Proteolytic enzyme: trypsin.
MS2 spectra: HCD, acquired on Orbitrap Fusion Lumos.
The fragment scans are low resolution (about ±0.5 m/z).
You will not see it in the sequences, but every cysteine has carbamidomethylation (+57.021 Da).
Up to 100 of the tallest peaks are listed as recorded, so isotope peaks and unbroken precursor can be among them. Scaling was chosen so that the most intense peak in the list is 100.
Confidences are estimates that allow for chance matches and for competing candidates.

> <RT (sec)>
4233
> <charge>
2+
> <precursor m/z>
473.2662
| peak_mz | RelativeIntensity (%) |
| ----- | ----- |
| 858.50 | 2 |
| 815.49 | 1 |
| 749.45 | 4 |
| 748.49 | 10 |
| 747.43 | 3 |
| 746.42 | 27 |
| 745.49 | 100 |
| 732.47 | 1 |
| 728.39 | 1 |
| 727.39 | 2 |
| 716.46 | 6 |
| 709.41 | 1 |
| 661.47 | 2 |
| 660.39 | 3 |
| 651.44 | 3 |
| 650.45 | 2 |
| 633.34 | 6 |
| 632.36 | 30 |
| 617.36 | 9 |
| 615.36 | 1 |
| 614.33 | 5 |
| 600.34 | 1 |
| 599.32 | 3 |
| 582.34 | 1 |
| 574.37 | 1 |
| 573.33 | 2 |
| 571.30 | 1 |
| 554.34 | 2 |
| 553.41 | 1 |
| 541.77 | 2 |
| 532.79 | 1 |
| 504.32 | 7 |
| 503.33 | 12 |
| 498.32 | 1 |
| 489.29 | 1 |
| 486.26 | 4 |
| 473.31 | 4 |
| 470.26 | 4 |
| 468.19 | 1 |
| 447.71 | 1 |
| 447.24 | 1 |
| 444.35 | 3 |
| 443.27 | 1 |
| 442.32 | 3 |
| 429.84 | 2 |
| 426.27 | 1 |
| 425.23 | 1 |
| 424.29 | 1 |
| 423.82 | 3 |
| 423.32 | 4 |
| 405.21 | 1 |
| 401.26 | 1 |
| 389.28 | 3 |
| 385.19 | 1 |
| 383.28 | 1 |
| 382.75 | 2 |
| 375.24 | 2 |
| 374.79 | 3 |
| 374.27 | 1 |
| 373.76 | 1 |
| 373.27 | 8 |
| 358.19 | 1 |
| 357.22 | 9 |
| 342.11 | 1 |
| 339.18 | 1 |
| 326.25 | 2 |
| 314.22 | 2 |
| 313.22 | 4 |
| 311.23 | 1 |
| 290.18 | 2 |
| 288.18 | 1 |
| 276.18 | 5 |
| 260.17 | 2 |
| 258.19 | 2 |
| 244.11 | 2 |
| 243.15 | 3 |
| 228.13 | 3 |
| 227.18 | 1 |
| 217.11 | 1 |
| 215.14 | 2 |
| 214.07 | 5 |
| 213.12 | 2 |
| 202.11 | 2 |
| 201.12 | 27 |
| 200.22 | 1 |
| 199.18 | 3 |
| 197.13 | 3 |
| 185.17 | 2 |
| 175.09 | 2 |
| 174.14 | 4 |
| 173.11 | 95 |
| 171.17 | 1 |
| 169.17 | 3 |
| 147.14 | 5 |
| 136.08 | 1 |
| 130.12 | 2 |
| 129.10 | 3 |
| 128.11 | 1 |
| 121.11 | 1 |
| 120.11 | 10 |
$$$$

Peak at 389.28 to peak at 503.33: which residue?
A difference of 114.05 is observed; it matches asparagine (N), residue mass 114.04.

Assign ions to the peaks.
y1 (147.14) | y2 (276.18) | y3 (389.28) | y4 (503.33) | y5 (632.36) | y6 (745.49) | y6^2 (373.27) | b2 (201.12) | y1-H2O (129.10) | y2-H2O (258.19) | y4-NH3 (486.26) | y5-H2O (614.33) | a2 (173.11) | y5 M+1 (633.34) | y6 M+1 (746.42)

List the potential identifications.
LSLENLEK (0.85); something else (0.15)

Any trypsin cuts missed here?
None present.

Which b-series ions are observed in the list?
b2.

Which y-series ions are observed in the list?
y1, y2, y3, y4, y5 and y6.